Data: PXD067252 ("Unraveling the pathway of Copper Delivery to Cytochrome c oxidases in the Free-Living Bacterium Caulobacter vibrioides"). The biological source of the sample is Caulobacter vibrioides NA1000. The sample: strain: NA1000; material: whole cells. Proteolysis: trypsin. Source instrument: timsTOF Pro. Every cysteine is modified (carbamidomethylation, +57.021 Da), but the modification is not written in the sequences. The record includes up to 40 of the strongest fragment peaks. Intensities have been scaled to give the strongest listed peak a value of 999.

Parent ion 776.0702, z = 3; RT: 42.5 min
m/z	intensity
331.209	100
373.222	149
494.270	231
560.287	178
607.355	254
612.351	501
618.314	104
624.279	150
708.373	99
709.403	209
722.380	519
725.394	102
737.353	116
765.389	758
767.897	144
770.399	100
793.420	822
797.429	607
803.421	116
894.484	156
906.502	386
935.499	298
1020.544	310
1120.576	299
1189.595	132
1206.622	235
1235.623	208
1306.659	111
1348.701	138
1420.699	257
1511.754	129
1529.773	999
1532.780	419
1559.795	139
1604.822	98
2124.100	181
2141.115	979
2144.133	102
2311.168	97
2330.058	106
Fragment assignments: 331.209: y3+, 494.270: y4+, 607.355: y5+, 722.380: y6+, 793.420: y7+, 906.502: y8+, 1020.544: y9+, 1206.622: y10+, 1529.773: y13+, 765.389: y13++, 2141.115: y19+, 797.429: b8+, 894.484: b9+, 1120.576: b11+, 1306.659: b12+, 1420.699: b13+, 1604.822: b15+, 1189.595: y10-NH3+, 1511.754: y13-H2O+, 2124.100: y19-NH3+, 770.399: parent-NH3+++, 373.222: internal PFK, 612.351: internal PFKPAA, 624.279: internal PPEWN
Best candidate: NAPFKPAAPPEWNLADLYVGR, probability 99%
Modified residues: none | Monoisotopic mass: 2325.1906 Da | Backbone bonds with an ion: 11 of 20 | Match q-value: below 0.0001 | Organism: Caulobacter vibrioides | Residues whose order the peaks leave open: N1-A2, P3-A8, P10-E11, V19-R21